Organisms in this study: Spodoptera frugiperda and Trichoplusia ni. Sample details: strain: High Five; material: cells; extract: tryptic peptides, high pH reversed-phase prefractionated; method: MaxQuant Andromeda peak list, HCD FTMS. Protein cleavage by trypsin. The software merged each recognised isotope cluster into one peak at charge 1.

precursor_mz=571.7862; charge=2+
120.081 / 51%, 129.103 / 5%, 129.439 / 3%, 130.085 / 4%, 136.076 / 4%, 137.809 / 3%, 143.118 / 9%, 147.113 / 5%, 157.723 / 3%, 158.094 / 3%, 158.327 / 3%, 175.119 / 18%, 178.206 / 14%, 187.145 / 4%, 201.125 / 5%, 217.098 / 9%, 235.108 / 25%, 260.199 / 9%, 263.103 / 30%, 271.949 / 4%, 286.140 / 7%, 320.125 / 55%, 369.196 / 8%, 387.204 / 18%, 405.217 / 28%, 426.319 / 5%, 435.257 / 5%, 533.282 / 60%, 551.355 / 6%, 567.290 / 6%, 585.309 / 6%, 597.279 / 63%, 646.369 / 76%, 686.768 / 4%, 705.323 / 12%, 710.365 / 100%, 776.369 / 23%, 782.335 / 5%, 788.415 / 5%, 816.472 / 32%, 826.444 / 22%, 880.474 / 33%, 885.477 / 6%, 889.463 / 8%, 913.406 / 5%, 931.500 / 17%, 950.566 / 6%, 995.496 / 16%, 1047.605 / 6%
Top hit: FDGILGM[+15.9949]AFR
Chance of being right: 99%
Chemical formula: C52H79N13O14S | Theoretical neutral mass: 1141.5590 Da | Share of listed intensity explained: 69% | Bond coverage: 6 of 9 | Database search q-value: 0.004 | Source protein: Lysosomal aspartic protease (LOC113500335, A0A7E5W890) | Location: 171-180 | Organism: Trichoplusia ni | Observed mass: 1141.558 Da | Order taken from the database: G6-F9
Explained peaks: 120.081 is Imm-F | 158.094 is y(1)-NH3 | 175.119 is y(1) | 235.108 is a(2) | 263.103 is b(2) | 286.140 is internal-DGI | 320.125 is b(3) | 533.282 is y(5)-CH4SO | 585.309 is b(6)-H2O | 597.279 is y(5) | 646.369 is y(6)-CH4SO | 710.365 is y(6) | 816.472 is y(8)-CH4SO | 880.474 is y(8) | 931.500 is y(9)-CH4SO | 995.496 is y(9)